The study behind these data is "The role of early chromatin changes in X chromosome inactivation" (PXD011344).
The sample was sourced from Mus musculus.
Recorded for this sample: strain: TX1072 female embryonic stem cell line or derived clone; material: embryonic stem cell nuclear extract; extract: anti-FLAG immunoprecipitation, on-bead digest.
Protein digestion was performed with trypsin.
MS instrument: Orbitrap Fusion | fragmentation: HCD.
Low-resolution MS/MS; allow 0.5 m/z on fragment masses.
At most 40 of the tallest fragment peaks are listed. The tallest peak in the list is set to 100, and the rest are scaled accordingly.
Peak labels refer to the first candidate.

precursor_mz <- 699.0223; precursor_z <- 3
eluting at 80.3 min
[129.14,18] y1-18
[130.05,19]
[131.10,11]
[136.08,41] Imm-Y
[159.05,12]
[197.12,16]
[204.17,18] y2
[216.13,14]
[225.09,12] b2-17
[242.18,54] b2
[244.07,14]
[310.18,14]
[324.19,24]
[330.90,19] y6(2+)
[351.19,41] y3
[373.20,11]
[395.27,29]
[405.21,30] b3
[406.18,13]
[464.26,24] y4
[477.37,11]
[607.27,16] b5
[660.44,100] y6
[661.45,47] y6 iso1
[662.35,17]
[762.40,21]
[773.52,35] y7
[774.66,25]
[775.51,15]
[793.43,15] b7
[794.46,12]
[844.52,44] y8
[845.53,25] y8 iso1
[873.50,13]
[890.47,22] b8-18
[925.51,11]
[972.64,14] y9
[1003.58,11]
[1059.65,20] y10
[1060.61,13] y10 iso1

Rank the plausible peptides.
IQYMAGEDQSQALPVIFGK (very strong)

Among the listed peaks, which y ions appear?
y2, y3, y4, y6, y7, y8, y9 and y10.

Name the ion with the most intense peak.
The m/z 660.44 peak is y6, meaning the last 6 residues (PVIFGK), charge 1+.

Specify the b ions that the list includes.
b2, b3, b5 and b7.

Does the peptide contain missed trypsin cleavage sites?
None.